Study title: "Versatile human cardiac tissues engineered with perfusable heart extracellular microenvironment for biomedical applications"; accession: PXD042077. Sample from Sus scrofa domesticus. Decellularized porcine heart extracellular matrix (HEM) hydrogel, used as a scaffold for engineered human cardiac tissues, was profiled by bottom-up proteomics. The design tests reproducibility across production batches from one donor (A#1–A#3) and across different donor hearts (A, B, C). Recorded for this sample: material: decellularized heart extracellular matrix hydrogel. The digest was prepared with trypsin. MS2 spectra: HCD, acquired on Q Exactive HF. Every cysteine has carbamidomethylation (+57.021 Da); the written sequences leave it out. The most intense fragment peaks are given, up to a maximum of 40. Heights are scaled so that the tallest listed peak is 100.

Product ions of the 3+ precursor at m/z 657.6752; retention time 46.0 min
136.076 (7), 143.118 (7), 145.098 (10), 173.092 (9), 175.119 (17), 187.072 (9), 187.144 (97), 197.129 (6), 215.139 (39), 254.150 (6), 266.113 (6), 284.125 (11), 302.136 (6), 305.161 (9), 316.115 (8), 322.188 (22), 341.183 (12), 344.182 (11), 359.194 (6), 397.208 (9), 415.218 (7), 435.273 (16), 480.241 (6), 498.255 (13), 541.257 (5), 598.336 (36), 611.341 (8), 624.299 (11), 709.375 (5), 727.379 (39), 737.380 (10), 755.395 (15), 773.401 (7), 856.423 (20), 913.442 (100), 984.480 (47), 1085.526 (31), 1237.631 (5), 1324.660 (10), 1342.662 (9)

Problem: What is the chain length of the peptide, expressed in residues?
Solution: The peptide has 18 residues.

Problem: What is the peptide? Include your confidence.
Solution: {"TLEATISGLTAGEEYIFR": "99%"}

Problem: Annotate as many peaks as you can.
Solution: 175.12 y1, 322.19 y2, 435.27 y3, 598.34 y4, 727.38 y5, 856.42 y6, 913.44 y7, 984.48 y8, 1085.53 y9, 1342.66 y12, 215.14 b2, 344.18 b3, 415.22 b4, 773.40 b8, 305.16 y2-NH3, 709.38 y5-H2O, 1237.63 y11-H2O, 1324.66 y12-H2O, 197.13 b2-H2O, 397.21 b4-H2O, 498.26 b5-H2O, 611.34 b6-H2O, 755.40 b8-H2O, 187.14 a2, 145.10 int(AT-CO), 173.09 int(AT), 187.07 int(GE), 284.13 int(EAT-H2O), 302.14 int(EAT), 316.12 int(GEE), 359.19 int(TISG), 136.08 Imm-Y